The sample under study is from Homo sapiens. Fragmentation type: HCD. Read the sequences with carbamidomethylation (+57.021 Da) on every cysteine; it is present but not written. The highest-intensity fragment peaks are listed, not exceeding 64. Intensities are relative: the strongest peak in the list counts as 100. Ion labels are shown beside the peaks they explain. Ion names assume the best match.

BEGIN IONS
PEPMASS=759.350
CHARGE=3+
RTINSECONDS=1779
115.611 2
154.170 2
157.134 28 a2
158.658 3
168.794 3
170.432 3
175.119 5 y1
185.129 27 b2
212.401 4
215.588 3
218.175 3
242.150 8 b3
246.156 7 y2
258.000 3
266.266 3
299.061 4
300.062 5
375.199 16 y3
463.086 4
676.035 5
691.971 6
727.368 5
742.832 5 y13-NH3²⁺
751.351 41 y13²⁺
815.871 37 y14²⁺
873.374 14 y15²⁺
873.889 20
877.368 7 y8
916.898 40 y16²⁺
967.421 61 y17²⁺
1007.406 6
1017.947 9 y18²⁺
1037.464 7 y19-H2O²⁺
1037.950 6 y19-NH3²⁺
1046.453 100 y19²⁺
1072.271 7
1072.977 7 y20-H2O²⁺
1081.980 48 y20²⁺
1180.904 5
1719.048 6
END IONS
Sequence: IAGTTSDEPERIEESGNDEAR, probability 0.99
Molecular formula: C90H146N28O41; Protein: SWI/SNF complex subunit SMARCC2 (SMARCC2, Q8TAQ2); Taxon: Homo sapiens; Measured neutral mass: 2275.028 Da